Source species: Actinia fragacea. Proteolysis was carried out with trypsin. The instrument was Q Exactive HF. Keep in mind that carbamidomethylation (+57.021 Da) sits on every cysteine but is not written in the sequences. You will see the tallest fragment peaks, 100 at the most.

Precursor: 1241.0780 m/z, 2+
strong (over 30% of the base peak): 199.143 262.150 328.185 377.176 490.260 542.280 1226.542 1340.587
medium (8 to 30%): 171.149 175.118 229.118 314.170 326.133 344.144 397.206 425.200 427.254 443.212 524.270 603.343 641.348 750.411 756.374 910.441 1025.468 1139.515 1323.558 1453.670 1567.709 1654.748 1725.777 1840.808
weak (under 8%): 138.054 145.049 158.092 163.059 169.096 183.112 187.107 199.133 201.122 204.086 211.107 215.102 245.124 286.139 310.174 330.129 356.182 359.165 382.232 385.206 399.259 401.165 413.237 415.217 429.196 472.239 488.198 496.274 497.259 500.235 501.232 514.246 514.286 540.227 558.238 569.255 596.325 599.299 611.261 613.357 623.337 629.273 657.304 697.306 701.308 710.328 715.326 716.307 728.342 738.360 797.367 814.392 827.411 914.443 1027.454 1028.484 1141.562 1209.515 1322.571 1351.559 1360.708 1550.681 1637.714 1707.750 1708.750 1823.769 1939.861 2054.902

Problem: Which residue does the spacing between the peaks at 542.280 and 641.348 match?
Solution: For a gap of 99.068, the match is valine (V), with residue mass 99.068.

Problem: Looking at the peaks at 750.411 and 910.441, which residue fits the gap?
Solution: The gap amounts to 160.030; the matching residue is cysteine (C) with carbamidomethylation at residue mass 160.031.

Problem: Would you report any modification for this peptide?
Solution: No reportable modification.

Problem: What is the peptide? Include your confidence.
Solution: VVEVDVDASNLNSNDCFILDSR (99%)

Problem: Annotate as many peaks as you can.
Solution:
* 158.092 = y1-17
* 171.149 = a2
* 175.118 = y1
* 187.107 = internal VD-28
* 199.143 = b2
* 201.122 = internal VE-28
* 211.107 = internal VE-18
* 215.102 = internal VD
* 229.118 = internal VE
* 245.124 = y2-17
* 262.150 = y2
* 286.139 = internal VDA
* 310.174 = b3-18
* 314.170 = internal VDV
* 326.133 = internal EVD-18
* 328.185 = b3
* 330.129 = internal DVD
* 344.144 = internal EVD
* 359.165 = y3-18
* 377.176 = y3
* 399.259 = a4
* 401.165 = internal DVDA
* 427.254 = b4
* 429.196 = internal VDVD
* 443.212 = internal VEVD
* 490.260 = y4
* 514.286 = a5
* 524.270 = b5-18
* 542.280 = b5
* 603.343 = y5
* 613.357 = a6
* 623.337 = b6-18
* 641.348 = b6
* 738.360 = b7-18
* 750.411 = y6
* 756.374 = b7
* 827.411 = b8
* 910.441 = y7
* 914.443 = b9
* 1025.468 = y8
* 1028.484 = b10
* 1139.515 = y9
* 1141.562 = b11
* 1209.515 = y10-17
* 1226.542 = y10
* 1322.571 = y11-18
* 1323.558 = y11-17
* 1340.587 = y11
* 1453.670 = y12
* 1550.681 = y13-17
* 1567.709 = y13
* 1637.714 = y14-17
* 1654.748 = y14
* 1708.750 = y15-17
* 1725.777 = y15
* 1823.769 = y16-17
* 1840.808 = y16
* 1939.861 = y17
* 2054.902 = y18

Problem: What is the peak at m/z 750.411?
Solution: m/z 750.411 represents y6, namely the last 6 residues (FILDSR), charge 1+.